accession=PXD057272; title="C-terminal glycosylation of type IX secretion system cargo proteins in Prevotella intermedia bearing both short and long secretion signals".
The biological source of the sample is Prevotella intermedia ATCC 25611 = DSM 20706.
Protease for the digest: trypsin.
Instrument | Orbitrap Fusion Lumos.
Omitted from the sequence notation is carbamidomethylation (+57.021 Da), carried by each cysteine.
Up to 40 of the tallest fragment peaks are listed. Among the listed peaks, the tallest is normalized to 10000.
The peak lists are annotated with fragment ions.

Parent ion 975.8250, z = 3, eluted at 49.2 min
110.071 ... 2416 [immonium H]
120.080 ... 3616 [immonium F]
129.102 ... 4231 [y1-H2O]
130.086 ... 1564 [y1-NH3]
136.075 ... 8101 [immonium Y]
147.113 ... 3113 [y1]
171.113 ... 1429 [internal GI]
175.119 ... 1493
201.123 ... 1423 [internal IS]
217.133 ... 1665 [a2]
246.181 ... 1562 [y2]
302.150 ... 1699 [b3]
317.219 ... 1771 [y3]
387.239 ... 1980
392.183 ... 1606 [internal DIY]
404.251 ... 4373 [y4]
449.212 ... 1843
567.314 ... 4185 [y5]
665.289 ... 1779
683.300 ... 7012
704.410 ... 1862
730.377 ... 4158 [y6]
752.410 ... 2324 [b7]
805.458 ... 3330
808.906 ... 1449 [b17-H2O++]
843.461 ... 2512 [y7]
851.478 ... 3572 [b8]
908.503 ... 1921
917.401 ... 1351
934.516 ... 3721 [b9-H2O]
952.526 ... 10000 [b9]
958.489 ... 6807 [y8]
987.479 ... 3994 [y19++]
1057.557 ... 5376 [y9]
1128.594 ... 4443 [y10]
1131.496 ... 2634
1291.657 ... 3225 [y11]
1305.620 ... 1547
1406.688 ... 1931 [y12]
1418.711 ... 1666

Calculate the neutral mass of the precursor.
2924.453 Da = 3 × (m/z − 1.00728).

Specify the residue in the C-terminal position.
K = lysine.

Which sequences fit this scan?
FPGIISHVTPPGGGTTDYAVDIYYSAVK (0.99)

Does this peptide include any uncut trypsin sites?
None.

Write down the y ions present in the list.
y1, y2, y3, y4, y5, y6, y7, y8, y9, y10, y11, y12 and y19.